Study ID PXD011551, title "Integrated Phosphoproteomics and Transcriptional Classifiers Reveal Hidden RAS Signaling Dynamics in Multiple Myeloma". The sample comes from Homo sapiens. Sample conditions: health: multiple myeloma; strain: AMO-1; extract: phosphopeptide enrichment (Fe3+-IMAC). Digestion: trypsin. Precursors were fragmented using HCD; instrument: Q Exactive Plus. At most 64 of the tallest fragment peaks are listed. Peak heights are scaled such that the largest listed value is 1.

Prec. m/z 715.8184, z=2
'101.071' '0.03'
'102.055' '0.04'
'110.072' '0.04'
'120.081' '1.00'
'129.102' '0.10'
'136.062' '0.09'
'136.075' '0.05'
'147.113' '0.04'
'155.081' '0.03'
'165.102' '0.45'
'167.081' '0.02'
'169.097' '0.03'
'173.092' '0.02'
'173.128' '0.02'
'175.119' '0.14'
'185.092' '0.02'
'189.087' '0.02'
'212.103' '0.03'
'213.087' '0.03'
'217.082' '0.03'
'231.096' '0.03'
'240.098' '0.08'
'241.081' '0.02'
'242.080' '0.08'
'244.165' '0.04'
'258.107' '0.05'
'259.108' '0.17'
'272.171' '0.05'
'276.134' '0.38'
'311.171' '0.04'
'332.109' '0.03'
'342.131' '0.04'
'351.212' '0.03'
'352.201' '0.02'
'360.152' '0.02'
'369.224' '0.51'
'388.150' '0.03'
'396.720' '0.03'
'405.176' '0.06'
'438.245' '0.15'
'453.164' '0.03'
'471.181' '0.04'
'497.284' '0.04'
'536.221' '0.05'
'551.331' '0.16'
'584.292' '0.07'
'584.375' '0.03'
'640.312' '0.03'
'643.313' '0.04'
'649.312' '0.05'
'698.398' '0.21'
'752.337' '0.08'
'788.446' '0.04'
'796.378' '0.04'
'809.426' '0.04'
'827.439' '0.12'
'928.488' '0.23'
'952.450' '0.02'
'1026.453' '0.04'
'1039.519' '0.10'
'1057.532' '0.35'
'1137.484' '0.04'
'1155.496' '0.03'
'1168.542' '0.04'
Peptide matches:
* FQETEFLS[Phospho]PPR - 90%
Modifications: phosphorylation on S8; Molecular formula: C62H92N15O22P; Calculated mass: 1429.6279 Da; Explained intensity: 69%; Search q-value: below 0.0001; From protein: Lamina-associated polypeptide 2, isoform alpha (TMPO, P42166); Residues the ladder does not order: F1-Q2, T4-E5
Ion assignments: {"175.119": "y1", "272.171": "y2", "369.224": "y3", "536.221": "y4", "649.312": "y5", "796.378": "y6", "1026.453": "y8", "1155.496": "y9", "276.134": "b2", "405.176": "b3", "351.212": "y3-H2O", "352.201": "y3-NH3", "438.245": "y4-H3PO4", "551.331": "y5-H3PO4", "698.398": "y6-H3PO4", "827.439": "y7-H3PO4", "928.488": "y8-H3PO4", "1057.532": "y9-H3PO4", "1137.484": "y9-H2O", "259.108": "b2-NH3", "388.150": "b3-NH3", "213.087": "ET-H2O internal", "231.096": "ET internal", "240.098": "QE-H2O internal", "258.107": "QE internal", "101.071": "Imm-Q", "102.055": "Imm-E", "120.081": "Imm-F"}